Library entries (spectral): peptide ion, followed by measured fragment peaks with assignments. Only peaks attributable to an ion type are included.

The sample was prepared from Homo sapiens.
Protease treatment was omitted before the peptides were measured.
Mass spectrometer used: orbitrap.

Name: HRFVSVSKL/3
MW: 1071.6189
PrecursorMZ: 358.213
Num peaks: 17
110.071 73 immonium H
112.087 11 immonium R-NH3
120.081 65 immonium F
132.102 47 y1+
147.587 12 b2++
216.134 30 internal SK
221.121 11 b3++
277.141 28 b2-NH3+
294.168 26 b2+
413.241 27 a3+
512.309 68 a4+
540.304 10 b4+
609.325 84 b5-H2O+
627.335 100 b5+
698.408 83 a6+
726.403 26 b6+
795.426 13 b7-H2O+
Confidence: near certain

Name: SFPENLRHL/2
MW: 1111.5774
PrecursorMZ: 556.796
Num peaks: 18
110.071 16 immonium H
120.081 29 immonium F
132.102 4 y1+
199.108 14 internal PE-CO
207.113 67 a2+
227.103 11 internal PE
235.108 3 b2+
269.161 7 y2+
341.145 3 internal PEN
425.262 4 y3+
538.345 6 y4+
610.331 9 internal PENLR
635.363 4 y5-NH3+
652.388 36 y5+
747.389 3 internal PENLRH
781.431 42 y6+
878.484 100 y7+
1112.590 4 p+
Confidence: near certain

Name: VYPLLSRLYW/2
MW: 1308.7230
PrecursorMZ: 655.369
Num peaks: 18
136.076 84 immonium Y
159.092 6 immonium W
183.149 46 internal PL-CO
205.097 6 y1+
211.144 22 internal PL
235.144 32 a2+
263.139 5 b2+
324.228 4 internal PLL
368.161 3 y2+
567.362 10 internal PLLSR
637.344 3 y4+
680.447 7 internal PLLSRL
724.378 32 y5+
819.453 3 y6-H2O+
829.491 3 b7+
837.462 100 y6+
950.546 76 y7+
1047.599 92 y8+
Confidence: near certain

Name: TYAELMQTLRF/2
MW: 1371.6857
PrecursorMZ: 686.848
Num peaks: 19
120.080 63 immonium F
136.076 52 immonium Y
166.087 6 y1+
173.092 6 internal AE-CO
201.087 8 internal AE
207.113 5 internal YA-CO
215.139 6 internal TL
235.109 7 internal YA
237.124 100 a2+
243.134 5 internal EL
265.119 33 b2+
336.155 10 b3+
465.197 5 b4+
536.320 9 y4+
664.376 11 y5+
795.419 39 y6+
908.501 55 y7+
1037.545 34 y8+
1108.581 91 y9+
Confidence: near certain

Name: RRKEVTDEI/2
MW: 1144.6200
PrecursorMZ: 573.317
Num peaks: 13
132.102 3 y1+
243.134 4 y2-H2O+
553.320 4 b4-NH3+
570.347 7 b4+
652.389 3 b5-NH3+
742.467 4 a6+
770.463 3 b6+
868.464 26 b7-NH3+
885.489 96 b7+
986.539 9 a8+
997.507 10 b8-NH3+
1014.532 21 b8+
1145.626 100 p+
Confidence: near certain